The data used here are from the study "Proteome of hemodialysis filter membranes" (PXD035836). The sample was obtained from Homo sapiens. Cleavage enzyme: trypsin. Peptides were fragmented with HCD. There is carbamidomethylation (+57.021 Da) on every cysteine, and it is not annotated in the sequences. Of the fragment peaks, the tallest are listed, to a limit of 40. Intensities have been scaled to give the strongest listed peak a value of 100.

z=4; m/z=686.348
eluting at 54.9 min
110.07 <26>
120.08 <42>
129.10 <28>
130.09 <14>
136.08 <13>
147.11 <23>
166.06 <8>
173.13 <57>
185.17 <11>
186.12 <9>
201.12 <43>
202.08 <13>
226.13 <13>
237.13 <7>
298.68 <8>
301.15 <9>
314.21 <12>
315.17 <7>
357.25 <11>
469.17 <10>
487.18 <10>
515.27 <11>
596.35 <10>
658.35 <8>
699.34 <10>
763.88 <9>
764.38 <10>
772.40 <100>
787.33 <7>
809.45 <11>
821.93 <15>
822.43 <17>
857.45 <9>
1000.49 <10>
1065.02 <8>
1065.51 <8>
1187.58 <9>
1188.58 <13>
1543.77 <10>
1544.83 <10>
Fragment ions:
110.07	immonium H
129.10	y1-H2O
130.09	y1-NH3
147.11	y1
173.13	a2
201.12	b2
202.08	int SN
301.15	int SNV
314.21	b3
315.17	int LSN
357.25	y3
515.27	y13+++
658.35	y11++
763.88	y13-NH3++
764.38	y13-NH3++ iso1
772.40	y13++
821.93	y14++
822.43	y14++ iso1
857.45	y15++
1000.49	y18++
1065.02	y19++
1543.77	y13
Suggested sequence: SLLSNVEGDNAVPMQHN[-17.0265]NRPTQPLK, speculative, 10%; or SLLSNVEGDNAVPMQHNN[-17.0265]RPTQPLK, speculative, 10%; or SLLSNVEGDNAVPMQ[-17.0265]HNNRPTQPLK, speculative, 5%; or SLLSNVEGDNAVPMQHNNRPTQ[-17.0265]PLK, speculative, 5%
Neutral mass: 2741.363 Da